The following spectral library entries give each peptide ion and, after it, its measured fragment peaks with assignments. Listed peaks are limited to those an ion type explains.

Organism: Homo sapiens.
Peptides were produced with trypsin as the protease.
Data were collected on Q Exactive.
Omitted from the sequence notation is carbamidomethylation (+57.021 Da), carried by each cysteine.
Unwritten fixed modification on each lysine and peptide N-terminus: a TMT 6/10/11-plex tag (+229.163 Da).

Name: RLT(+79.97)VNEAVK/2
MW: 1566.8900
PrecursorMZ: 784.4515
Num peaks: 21
230.1696 84 intact tag
376.2746 46 y1
386.2708 30 b1
471.3596 7 a2
475.3432 12 y2
482.3268 4 b2-NH3
499.3540 5 b2
546.3798 19 y3
582.3908 39 b3-H3PO4
657.4120 4 y4-H2O
675.4230 6 y4
681.4598 8 b4-H3PO4
735.4616 100 prec-H3PO4^2+
789.4650 11 y5
795.5004 5 b5-H3PO4
888.5319 13 y6
924.5448 10 b6-H3PO4
971.5673 9 y7-H3PO4
995.5800 5 b7-H3PO4
1084.6571 11 y8-H3PO4
1094.6473 7 b8-H3PO4
Estimated confidence: 0.99

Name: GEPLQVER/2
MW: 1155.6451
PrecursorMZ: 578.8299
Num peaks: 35
112.0864 8 immonium R-NH3
158.0920 17 y1-NH3
175.1186 93 y1
183.1489 25 int PL-CO
200.1387 5 int QV-CO
201.1228 7 int VE-CO
211.1438 20 int PL
227.1021 6 int EP
228.1345 4 int QV
229.1176 6 int VE
230.1696 48 intact tag
242.1490 5 int LQ
259.1961 11 a1
287.1343 13 y2-NH3
287.1909 23 b1
304.1610 9 y2
339.2020 50 int PLQ
386.2024 6 y3-NH3
388.2382 41 a2
403.2292 6 y3
416.2333 100 b2
438.2697 11 int PLQV
468.2447 6 int EPLQ
513.2859 53 b3
531.2873 6 y4
567.3122 7 int PLQVE
598.3746 27 a4
626.3697 74 b4
644.3718 6 y5
724.3992 10 y6-NH3
726.4336 21 a5
741.4232 75 y6
754.4273 68 b5
853.4973 6 b6
870.4648 5 y7
Estimated confidence: 0.99